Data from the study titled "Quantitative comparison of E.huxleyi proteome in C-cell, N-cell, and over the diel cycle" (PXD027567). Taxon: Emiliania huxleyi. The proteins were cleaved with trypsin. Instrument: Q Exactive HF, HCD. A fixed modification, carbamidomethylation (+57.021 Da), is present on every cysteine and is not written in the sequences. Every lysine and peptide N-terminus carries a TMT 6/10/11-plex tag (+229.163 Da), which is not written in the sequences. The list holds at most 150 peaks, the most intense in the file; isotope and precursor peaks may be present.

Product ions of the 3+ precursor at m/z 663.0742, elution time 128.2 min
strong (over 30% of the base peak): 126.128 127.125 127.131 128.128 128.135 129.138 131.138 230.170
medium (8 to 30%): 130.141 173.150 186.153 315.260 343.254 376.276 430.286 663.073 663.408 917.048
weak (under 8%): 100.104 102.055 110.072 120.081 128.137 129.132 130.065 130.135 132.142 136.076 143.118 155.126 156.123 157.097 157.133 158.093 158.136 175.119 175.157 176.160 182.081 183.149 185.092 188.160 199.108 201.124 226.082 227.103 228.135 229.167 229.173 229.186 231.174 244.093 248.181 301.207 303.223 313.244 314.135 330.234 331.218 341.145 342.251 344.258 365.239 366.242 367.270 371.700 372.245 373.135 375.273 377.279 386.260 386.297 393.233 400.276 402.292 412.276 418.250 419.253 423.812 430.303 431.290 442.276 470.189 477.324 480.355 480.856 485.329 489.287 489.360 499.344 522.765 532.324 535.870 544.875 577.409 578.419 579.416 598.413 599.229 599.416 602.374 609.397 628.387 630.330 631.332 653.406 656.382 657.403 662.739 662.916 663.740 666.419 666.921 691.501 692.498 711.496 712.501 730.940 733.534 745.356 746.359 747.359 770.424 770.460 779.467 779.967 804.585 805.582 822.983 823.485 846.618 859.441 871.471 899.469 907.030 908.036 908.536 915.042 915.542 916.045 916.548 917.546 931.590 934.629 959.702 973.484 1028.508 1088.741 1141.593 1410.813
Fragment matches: 376.276 -> y1; 733.534 -> y2; 367.270 -> y2++; 846.618 -> y3; 423.812 -> y3++; 959.702 -> y4; 480.355 -> y4++; 1088.741 -> y5; 544.875 -> y5++; 609.397 -> y6++; 666.419 -> y7++; 730.940 -> y8++; 779.467 -> y9++; 822.983 -> y10++; 343.254 -> b1; 430.286 -> b2; 656.382 -> b4; 770.424 -> b5; 899.469 -> b6; 1028.508 -> b7; 1141.593 -> b8; 535.870 -> y5-H2O++; 770.460 -> y9-H2O++; 412.276 -> b2-H2O; 315.260 -> a1; 402.292 -> a2; 499.344 -> a3; 628.387 -> a4; 871.471 -> a6; 657.403 -> precursor-NH3+++; 663.073 -> precursor+++; 314.135 -> int SPE; 341.145 -> int PEN; 373.135 -> int ENE; 470.189 -> int PENE; 599.229 -> int PENEE; 102.055 -> imm. E; 230.170 -> intact tag; 126.128 -> reporter ion; 127.125 -> reporter ion; 127.131 -> reporter ion; 128.128 -> reporter ion; 128.135 -> reporter ion; 128.137 -> reporter ion; 129.132 -> reporter ion; 129.138 -> reporter ion; 130.135 -> reporter ion; 130.141 -> reporter ion; 131.138 -> reporter ion; 132.142 -> reporter ion 13C; 231.174 -> intact tag 13C; 344.258 -> b1 13C; 377.279 -> y1 13C; 431.290 -> b2 13C; 480.856 -> y4++ 13C; 663.408 -> precursor+++ 13C; 663.740 -> precursor+++ 13C2; 666.921 -> y7++ 13C; 779.967 -> y9++ 13C; 823.485 -> y10++ 13C
Sequences that fit:
#1 LSPENEELLKK (confidence 99%)
Modifications: only the fixed ones; Chemical formula: C81[13C]12H158N17[15N]3O26; Explained intensity: 78%; Backbone bonds with an ion: 10 of 10; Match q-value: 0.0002; Protein match: ATP synthase subunit alpha, chloroplastic (atpA, Q4G397); Residues: 482-492; Observed mass: 1986.201 Da; Residues the ladder does not order: none